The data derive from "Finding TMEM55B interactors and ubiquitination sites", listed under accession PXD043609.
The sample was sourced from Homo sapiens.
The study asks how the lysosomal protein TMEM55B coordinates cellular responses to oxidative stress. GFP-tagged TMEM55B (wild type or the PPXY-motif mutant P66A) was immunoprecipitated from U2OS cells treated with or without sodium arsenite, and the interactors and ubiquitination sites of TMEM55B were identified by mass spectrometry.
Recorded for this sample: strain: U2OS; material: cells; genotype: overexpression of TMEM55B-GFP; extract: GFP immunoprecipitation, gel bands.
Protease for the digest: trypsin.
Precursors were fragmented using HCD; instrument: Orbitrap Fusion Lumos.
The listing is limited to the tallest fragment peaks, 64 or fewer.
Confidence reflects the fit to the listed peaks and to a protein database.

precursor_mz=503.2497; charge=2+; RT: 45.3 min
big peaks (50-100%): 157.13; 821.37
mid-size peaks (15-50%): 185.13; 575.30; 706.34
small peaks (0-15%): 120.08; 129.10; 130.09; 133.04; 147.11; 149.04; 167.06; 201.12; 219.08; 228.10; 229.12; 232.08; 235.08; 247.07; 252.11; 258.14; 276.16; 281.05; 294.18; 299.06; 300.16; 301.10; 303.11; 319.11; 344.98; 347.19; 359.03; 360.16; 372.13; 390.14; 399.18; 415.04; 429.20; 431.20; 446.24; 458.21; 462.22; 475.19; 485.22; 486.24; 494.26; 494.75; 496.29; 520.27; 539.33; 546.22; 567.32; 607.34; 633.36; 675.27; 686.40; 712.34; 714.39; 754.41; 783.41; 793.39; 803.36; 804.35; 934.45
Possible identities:
1. ALDMLDAEK (confidence 99%)
Elemental formula: C42H72N10O16S
Monoisotopic mass: 1004.4848 Da
Share of listed intensity explained: 69%
Source protein: Exportin-5 (XPO5, Q9HAV4)
Protein positions: 802-810
Neutral mass: 1004.485 Da
Matched peaks: 821.37 y7, 157.13 a2, 706.34 y6, 185.13 b2, 575.30 y5, 300.16 b3, 462.22 y4, 347.19 y3, 147.11 y1, 934.45 y8, 247.07 int(DM), 229.12 int(LD), 276.16 y2, 129.10 y1-H2O, 475.19 int(DMLD), 803.36 y7-H2O, 360.16 int(LDM), 219.08 int(DM-CO), 258.14 y2-H2O, 201.12 int(LD-CO), 130.09 y1-NH3, 804.35 y7-NH3, 431.20 b4, 429.20 int(LDAE)